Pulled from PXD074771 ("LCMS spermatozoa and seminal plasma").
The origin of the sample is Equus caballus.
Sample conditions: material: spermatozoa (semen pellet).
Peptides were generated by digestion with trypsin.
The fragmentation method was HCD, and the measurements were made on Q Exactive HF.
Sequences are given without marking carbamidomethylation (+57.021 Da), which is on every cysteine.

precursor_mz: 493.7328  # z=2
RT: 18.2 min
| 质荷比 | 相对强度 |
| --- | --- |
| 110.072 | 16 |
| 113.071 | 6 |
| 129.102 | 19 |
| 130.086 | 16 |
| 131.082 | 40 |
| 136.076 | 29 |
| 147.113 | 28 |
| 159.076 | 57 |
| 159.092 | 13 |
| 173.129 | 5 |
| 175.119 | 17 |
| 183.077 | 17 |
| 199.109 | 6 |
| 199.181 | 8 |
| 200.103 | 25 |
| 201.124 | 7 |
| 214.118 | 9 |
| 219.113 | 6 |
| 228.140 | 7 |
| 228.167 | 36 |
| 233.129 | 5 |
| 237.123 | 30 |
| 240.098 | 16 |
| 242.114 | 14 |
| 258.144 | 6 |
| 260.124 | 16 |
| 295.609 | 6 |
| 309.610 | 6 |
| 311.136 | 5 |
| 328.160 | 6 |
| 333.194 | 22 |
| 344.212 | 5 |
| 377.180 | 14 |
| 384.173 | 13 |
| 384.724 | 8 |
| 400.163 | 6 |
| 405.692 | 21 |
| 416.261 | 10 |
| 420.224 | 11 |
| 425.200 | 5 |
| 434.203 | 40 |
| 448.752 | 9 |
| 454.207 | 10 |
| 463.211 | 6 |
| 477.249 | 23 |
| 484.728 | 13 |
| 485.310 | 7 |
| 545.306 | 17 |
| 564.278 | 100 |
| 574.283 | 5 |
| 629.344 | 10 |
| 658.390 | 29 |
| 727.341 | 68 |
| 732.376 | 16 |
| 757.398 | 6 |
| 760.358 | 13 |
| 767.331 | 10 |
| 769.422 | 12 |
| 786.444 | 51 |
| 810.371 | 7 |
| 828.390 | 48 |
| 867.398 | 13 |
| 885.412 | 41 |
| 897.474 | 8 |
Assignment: TGTYSGSWK, probability 99%
Mods: none; Elemental formula: C44H63N11O15; Calculated monoisotopic mass: 985.4505 Da; Error: +0.5 ppm; Matched intensity: 55%; Bond coverage: 8 of 8; Observed mass: 985.451 Da; Termini: one end was not made by the enzyme; Residues whose order the peaks leave open: none
Peak annotations: 564.28 [y(5)], 727.34 [y(6)], 159.08 [b(2)], 828.39 [y(7)], 885.41 [y(8)], 131.08 [a(2)], 434.20 [y(8)-H2O++], 136.08 [Y immonium], 147.11 [y(1)], 477.25 [y(4)], 333.19 [y(2)], 405.69 [y(7)-H2O++], 129.10 [y(1)-H2O], 130.09 [y(1)-NH3], 260.12 [b(3)], 242.11 [b(3)-H2O], 159.09 [W immonium], 484.73 [precursor-H2O++], 867.40 [y(8)-H2O], 420.22 [y(3)], 810.37 [y(7)-H2O]